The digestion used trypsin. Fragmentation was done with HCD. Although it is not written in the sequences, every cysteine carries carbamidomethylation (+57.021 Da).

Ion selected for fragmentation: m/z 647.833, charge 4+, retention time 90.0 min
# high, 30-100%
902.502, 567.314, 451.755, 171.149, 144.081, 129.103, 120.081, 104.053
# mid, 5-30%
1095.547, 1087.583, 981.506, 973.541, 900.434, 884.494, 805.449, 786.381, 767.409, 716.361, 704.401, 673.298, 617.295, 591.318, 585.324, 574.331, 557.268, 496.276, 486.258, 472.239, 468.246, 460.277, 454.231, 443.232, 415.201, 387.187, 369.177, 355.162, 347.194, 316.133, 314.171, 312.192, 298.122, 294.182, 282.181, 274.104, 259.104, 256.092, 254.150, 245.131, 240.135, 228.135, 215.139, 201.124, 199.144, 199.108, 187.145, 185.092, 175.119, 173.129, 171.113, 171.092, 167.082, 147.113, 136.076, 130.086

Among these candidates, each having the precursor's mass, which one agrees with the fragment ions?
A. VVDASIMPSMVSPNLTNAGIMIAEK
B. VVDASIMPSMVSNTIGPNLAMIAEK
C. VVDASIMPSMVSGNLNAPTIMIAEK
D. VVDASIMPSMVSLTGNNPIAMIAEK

VVDASIMPSMVSGNLNAPTIMIAEK (C).

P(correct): 99%
Peaks accounted for: 902.502: y8; 171.149: a2; 451.755: y8++; 104.053: imm(M); 129.103: y1-H2O; 567.314: b6-H2O; 1087.583: y10; 805.449: y7; 591.318: y5; 973.541: y9; 199.144: b2; 454.231: b5-H2O; 347.194: y3; 314.171: b3; 147.113: y1; 704.401: y6; 259.104: int. SGN; 585.324: b6; 460.277: y4; 716.361: b7; 443.232: int. PTIM; 316.133: int. MPS; 415.201: int. PSMV; 199.108: int. PT; 884.494: y8-H2O; 130.086: y1-NH3; 185.092: int. PS; 171.113: int. PT-CO; 256.092: int. DAS-H2O; 298.122: int. MPS-H2O; 472.239: b5; 201.124: int. SI; 167.082: int. PS-H2O; 228.135: int. NL; 173.129: int. SI-CO; 274.104: int. DAS; 215.139: int. TI; 187.145: int. TI-CO; 312.192: int. PTI; 294.182: int. PTI-H2O; 245.131: int. IM; 387.187: int. DASI